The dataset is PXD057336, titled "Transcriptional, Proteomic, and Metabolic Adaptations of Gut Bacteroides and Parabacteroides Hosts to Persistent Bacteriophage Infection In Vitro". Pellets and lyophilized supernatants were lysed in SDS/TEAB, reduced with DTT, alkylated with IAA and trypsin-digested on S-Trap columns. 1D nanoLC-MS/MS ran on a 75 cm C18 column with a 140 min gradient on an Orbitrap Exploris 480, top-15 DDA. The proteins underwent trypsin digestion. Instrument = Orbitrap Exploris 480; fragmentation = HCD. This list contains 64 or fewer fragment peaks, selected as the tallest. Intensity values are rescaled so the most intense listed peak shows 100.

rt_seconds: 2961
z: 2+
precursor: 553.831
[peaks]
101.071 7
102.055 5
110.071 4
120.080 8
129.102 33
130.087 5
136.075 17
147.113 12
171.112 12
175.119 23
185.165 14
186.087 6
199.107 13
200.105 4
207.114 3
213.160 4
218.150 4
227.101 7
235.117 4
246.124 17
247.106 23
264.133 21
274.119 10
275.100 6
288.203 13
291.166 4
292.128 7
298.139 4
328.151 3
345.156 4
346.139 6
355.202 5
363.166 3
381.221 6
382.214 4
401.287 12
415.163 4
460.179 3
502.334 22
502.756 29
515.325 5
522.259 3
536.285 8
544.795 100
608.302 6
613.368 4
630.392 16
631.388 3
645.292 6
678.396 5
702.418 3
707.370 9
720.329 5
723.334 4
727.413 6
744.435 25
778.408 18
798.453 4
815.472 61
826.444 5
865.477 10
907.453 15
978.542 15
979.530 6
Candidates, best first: {"KLYANLISGK": "90%"}
PTMs: none | Chemical formula: C51H87N13O14 | Explained intensity: 12% | Backbone bonds with an ion: 5 of 9 | Measured neutral mass: 1105.647 Da
Identified fragments: 147.113 is y1, 291.166 is y3, 631.388 is y6, 702.418 is y7, 865.477 is y8, 129.102 is y1-H2O, 130.087 is y1-NH3, 613.368 is y6-H2O, 136.075 is imm(Y)
Probably co-isolated: QYANQTLLR, 2+, precursor 553.80. Ions: 175.119 is y1, 288.203 is y2, 292.128 is b2, 363.166 is b3, 401.287 is y3, 502.334 is y4, 630.392 is y5, 744.435 is y6, 815.472 is y7, 978.542 is y8